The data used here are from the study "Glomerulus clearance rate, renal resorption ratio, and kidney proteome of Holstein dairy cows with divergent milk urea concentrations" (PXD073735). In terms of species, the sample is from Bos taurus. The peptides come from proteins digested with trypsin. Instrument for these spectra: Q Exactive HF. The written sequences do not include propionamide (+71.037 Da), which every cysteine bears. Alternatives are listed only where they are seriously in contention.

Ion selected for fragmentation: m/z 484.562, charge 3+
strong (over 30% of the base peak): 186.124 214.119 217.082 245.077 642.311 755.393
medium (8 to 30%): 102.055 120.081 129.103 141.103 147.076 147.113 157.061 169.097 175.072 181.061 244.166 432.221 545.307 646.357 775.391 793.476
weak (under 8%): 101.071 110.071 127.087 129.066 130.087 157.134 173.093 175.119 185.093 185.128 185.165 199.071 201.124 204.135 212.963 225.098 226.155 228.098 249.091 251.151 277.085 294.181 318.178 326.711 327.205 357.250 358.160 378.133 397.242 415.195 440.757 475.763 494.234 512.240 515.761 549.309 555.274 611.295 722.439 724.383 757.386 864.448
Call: DEIATM(ox)ETINNGK
Estimated probability: 0.99
Also possible: none close
Modifications: oxidation on M6
Theoretical neutral mass: 1450.6610 Da
Intensity explained: 41%
Backbone bonds with an ion: 10 of 12
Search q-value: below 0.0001
Taxon: Bos taurus
Neutral mass: 1450.664 Da
What each peak is: y1 = 147.113; y2 = 204.135; y3 = 318.178; y4 = 432.221; y5 = 545.307; y6 = 646.357; y7 = 775.391; y9^2 = 512.240; b2 = 245.077; b3 = 358.160; y1-18 = 129.103; y1-17 = 130.087; y2-18 = 186.124; y4-17 = 415.195; y7-18 = 757.386; a2 = 217.082; internal TM(ox)E = 378.133; immonium E = 102.055
Looks chimeric with: NVISSSSFK, charge 2, m/z 484.76; its peaks: b2 = 214.119; y2 = 294.181; b3 = 327.205; y5 = 555.274; y6 = 642.311; y7 = 755.393